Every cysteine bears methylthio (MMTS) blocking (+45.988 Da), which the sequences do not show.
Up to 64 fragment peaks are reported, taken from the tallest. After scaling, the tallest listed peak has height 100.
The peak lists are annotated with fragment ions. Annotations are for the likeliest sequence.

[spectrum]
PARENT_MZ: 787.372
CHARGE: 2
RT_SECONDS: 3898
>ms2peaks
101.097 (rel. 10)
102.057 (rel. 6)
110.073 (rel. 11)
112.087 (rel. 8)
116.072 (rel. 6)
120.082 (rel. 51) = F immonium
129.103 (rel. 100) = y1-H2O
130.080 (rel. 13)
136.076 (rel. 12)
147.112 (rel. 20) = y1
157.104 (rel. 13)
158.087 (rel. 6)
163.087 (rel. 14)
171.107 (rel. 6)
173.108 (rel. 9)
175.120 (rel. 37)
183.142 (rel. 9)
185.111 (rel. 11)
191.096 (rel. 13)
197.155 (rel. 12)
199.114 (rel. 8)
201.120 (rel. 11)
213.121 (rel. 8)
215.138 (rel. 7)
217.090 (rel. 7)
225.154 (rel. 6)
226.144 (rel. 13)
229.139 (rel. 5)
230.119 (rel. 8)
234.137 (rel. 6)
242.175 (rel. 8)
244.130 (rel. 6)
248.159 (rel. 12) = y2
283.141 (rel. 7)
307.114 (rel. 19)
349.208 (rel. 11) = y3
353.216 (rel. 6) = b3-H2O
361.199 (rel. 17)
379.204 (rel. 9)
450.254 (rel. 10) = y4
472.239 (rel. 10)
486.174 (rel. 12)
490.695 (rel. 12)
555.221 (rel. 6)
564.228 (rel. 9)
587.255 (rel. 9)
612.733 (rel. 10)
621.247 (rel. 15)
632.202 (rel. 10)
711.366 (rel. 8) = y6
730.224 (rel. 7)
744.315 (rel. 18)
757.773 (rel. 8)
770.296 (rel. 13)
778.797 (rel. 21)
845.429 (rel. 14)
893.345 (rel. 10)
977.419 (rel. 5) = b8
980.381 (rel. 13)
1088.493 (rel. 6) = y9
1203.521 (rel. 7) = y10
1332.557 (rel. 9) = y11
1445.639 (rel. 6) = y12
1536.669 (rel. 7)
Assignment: KLEDDFDNFTTTK
Assignment confidence: 99%
Next best: none found
PTMs: none
Molecular formula: C69H104N16O26
Explained intensity: 31%
Bond coverage: 10 of 12
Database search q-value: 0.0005
Measured neutral mass: 1572.729 Da

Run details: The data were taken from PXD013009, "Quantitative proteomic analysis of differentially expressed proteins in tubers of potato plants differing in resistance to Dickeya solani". The specimen is from Solanum tuberosum. Experimental condition: material: tuber tissue. Protease for the digest: trypsin. The instrument used was Q Exactive.